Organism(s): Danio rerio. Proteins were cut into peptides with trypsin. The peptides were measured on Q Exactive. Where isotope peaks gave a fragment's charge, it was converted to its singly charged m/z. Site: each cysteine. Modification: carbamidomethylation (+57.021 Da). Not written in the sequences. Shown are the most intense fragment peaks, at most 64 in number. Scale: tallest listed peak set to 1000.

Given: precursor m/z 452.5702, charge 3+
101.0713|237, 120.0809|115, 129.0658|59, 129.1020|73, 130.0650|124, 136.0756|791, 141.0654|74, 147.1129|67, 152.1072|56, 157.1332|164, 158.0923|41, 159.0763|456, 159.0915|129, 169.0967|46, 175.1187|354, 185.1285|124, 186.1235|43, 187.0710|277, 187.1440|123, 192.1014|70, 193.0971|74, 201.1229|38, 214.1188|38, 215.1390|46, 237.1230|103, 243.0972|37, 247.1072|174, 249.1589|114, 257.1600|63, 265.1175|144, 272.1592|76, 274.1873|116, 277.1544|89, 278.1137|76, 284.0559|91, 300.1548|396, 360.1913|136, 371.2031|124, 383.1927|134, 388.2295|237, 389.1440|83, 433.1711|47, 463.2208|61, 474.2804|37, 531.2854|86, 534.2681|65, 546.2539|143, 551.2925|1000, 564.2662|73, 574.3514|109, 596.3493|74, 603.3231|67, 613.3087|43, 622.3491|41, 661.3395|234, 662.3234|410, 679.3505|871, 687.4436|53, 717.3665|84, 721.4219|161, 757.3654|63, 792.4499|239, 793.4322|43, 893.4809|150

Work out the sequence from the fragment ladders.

Since the precursor at m/z 452.5702 has charge 3+, its neutral mass is 1354.689 Da.

The y series is read from the C-terminus and starts from water plus a proton (19.018):
y1 175.1187: +156.1009 = R
y2 274.1873: +99.0686 = V
y3 388.2295: +114.0422 = N
y4 551.2925: +163.0630 = Y
y5 679.3505: +128.0580 = Q
y7 893.4809: +214.1304 = tentatively L/I + T, order unknown
Last y ion to whole peptide (MH+): 462.22 = an unread stretch

b series (read from the N-terminus; start 1.007, a proton):
b(n) 187.0710: +186.0637 = tentatively W, or A + D, or E + G, order unknown
b(n) 300.1548: +113.0838 = L/I
b(n) 463.2208: +163.0660 = Y
b(n) 564.2662: +101.0454 = T

Between the cleavages of b 564.2662 and y 679.3505, by the precursor mass: 113.09 = L/I

What the steps support is <gap 186.0637>LYTLQYNVR; they leave the rest open. I and L are not distinguished.

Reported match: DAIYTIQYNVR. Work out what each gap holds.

186.0637: DA, 186.064 by calculation
Whole peptide: calculated 1354.688 Da, measured 1354.689.

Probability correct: 99%
Fragment matches: Imm-Q = 101.0713, Imm-Y = 136.0756, int AI-28 = 157.1332, y1-17 = 158.0923, a2 = 159.0763, y1 = 175.1187, int AI = 185.1285, int NV-28 = 186.1235, b2 = 187.0710, int TI-28 = 187.1440, int NV = 214.1188, int TI = 215.1390, int YT-28 = 237.1230, int YT-18 = 247.1072, int IY-28 = 249.1589, y2-17 = 257.1600, int YT = 265.1175, a3 = 272.1592, y2 = 274.1873, int IY = 277.1544, int YN = 278.1137, b3 = 300.1548, y3-17 = 371.2031, y3 = 388.2295, b4 = 463.2208, y4-17 = 534.2681, b5-18 = 546.2539, y4 = 551.2925, b5 = 564.2662, y5-17 = 662.3234, y5 = 679.3505, y7 = 893.4809